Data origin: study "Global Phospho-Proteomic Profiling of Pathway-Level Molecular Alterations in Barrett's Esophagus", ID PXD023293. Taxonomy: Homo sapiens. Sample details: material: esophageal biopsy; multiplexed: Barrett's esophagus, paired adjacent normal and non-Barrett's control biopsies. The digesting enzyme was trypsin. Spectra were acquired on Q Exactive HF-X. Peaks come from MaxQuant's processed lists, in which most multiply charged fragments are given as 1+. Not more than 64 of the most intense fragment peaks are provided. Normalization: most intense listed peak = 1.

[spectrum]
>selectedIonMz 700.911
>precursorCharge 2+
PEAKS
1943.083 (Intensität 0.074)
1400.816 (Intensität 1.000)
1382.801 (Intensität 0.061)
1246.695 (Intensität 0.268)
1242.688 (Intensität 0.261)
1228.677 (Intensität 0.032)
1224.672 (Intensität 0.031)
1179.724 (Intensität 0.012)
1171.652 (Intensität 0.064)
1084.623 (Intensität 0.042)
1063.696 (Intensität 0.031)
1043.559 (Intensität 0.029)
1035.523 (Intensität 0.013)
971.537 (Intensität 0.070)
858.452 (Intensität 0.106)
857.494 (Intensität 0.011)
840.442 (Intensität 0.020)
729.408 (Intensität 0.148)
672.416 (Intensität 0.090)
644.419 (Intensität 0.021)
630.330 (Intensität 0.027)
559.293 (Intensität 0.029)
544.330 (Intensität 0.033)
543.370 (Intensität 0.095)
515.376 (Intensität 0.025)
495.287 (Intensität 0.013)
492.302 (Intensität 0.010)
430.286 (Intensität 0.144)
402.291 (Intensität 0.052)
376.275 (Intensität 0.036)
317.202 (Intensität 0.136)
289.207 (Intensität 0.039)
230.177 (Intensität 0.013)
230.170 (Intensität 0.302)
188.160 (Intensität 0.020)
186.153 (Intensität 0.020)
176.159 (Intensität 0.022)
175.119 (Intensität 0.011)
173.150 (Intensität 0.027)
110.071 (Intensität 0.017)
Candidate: [TMT6plex]-SINQGLDRLR, very high, 98%
Formula: C56[13C]4H106N19[15N]O18; Calculated monoisotopic mass: 1399.8099 Da; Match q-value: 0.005; Source protein: Alpha-2-macroglobulin receptor-associated protein (LRPAP1, P30533); Organism: Homo sapiens
Labelled peaks: 1400.816: parent, 230.170: intact tag, 729.408: b5, 430.286: b2, 317.202: b1, 672.416: y5, 971.537: y8, 402.291: a2, 1084.623: y9, 289.207: a1, 544.330: b3, 175.119: y1, 857.494: y7